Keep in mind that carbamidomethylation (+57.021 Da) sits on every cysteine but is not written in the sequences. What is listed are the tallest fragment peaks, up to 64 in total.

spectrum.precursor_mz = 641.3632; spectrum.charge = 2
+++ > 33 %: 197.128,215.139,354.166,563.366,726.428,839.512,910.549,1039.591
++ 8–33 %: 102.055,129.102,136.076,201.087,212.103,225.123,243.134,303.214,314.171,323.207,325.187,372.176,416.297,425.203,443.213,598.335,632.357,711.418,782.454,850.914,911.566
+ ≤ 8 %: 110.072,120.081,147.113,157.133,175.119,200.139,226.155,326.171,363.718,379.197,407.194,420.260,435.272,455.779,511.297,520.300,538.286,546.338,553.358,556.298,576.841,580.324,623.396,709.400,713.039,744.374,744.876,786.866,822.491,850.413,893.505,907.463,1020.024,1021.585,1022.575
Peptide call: ELEALYFLRK
Confidence: 99%
Next best: nothing close
Elemental formula: C61H96N14O16 | Calculated monoisotopic mass: 1280.7129 Da | Precursor error: -0.8 ppm | Explained intensity: 77% | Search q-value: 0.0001 | Taxon: Homo sapiens | Observed mass: 1280.712 Da
Explained peaks: y1 at 147.113 | y2 at 303.214 | y3 at 416.297 | y4 at 563.366 | y5 at 726.428 | y5^2+ at 363.718 | y6 at 839.512 | y6^2+ at 420.260 | y7 at 910.549 | y7^2+ at 455.779 | y8 at 1039.591 | y8^2+ at 520.300 | y9^2+ at 576.841 | b2 at 243.134 | b3 at 372.176 | b4 at 443.213 | b5 at 556.298 | y1-H2O at 129.102 | y4-NH3 at 546.338 | y5-NH3 at 709.400 | y6-NH3 at 822.491 | y8-H2O at 1021.585 | y8-NH3 at 1022.575 | y8-H2O^2+ at 511.297 | b2-H2O at 225.123 | b3-H2O at 354.166 | b4-H2O at 425.203 | b5-H2O at 538.286 | a1 at 102.055 | a2 at 215.139 | precursor-H2O^2+ at 632.357 | int(EA) at 201.087 | int(LEA) at 314.171 | int(YFLR) at 580.324 | immonium F at 120.081 | immonium Y at 136.076

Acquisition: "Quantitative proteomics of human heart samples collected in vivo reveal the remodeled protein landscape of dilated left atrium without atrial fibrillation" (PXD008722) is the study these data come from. Organism(s): Homo sapiens. Sample conditions: material: right atrium biopsy; clinical group: mitral valve regurgitation; fraction: 5. Proteolysis was carried out with trypsin. Tandem mass spectra were obtained on Q Exactive by means of HCD fragmentation.